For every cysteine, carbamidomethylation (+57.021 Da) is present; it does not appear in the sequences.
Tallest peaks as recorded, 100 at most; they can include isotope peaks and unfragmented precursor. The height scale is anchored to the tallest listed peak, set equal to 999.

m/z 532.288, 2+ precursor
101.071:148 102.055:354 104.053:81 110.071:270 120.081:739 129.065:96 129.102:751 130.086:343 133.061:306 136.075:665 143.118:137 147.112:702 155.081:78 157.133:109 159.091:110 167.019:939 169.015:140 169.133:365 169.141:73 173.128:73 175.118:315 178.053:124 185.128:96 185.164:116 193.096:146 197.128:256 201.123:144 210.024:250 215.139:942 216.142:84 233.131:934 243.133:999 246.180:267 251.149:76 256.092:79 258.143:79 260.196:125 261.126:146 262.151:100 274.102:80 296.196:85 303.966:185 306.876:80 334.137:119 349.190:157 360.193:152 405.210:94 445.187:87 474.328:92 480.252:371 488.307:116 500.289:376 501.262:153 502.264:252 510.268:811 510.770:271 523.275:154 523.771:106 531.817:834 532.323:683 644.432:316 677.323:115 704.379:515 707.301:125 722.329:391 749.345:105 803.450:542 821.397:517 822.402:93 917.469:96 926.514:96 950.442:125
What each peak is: 147.112 is y(1)+; 246.180 is y(2)+; 488.307 is y(4)+; 704.379 is y(6)+; 803.450 is y(7)+; 261.126 is b(2)+; 360.193 is b(3)+; 917.469 is b(8)+; 129.102 is y(1)-H2O+; 130.086 is y(1)-NH3+; 197.128 is b(2)-CH4SO+; 296.196 is b(3)-CH4SO+; 233.131 is a(2)+; 500.289 is precursor-CH4SO++; 102.055 is imm E; 104.053 is imm M
Top candidate: M[+15.9949]LVSEIEVK
Estimated confidence: near certain, 99%
Modified residues: oxidation on M1 | Elemental formula: C46H82N10O16S | Explained intensity: 29% | Source protein: Dystonin (Dst, Q91ZU6) | Protein positions: 1335-1343 | Species: Mus musculus | Precursor neutral mass: 1062.561 Da | Residues the ladder does not order: M1-L2, S4-E5, I6-E7
Likely co-fragmented peptide: LEVNMQAMK/2 at m/z 532.27, with 243.133 is b(2)+; 349.190 is y(3)+; 722.329 is y(6)+; 821.397 is y(7)+; 950.442 is y(8)+

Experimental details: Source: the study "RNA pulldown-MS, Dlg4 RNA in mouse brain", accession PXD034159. The biological source of the sample is Mus musculus. The sample: material: brain lysate; extract: RNA pulldown eluate (biotin elution). The digesting enzyme was trypsin. Spectra were acquired on Q Exactive HF.